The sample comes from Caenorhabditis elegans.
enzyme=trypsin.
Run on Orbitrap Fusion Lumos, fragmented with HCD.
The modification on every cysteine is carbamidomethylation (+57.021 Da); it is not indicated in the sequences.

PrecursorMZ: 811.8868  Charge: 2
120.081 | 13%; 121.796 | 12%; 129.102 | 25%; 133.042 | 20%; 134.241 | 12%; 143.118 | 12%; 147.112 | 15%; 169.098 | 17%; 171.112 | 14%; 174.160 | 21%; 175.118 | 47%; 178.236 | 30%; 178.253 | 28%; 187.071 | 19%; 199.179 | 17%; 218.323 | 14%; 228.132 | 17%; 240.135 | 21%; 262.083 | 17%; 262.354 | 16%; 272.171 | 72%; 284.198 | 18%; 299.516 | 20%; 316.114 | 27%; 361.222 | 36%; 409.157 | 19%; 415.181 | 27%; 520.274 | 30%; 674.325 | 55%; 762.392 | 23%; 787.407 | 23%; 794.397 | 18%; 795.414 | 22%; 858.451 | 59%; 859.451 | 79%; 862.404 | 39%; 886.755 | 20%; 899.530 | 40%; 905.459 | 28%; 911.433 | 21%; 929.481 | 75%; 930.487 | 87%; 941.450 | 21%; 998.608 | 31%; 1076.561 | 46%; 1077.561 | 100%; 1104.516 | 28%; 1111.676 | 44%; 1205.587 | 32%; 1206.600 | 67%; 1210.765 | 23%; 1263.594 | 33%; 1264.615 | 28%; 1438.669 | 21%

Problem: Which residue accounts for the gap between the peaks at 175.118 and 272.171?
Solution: Here the gap is 97.053, a match for proline (P) with its residue mass of 97.053.

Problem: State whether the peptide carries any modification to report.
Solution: Nope.

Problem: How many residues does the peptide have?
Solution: Number of residues: 14.

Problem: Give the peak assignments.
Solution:
- 175.118: y1
- 272.171: y2
- 674.325: y5
- 787.407: y6
- 858.451: y7
- 929.481: y8
- 1076.561: y9
- 1205.587: y10
- 169.098: b2-H2O
- 240.135: b3-H2O
- 120.081: imm. F
- 133.042: imm. C(cam)
- 930.487: y8 iso1

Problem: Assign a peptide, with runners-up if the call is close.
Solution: VSACEFAAICLEPR
Confidence: 99%
Could also be: none in contention

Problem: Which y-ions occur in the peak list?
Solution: y1, y2, y5, y6, y7, y8, y9 and y10.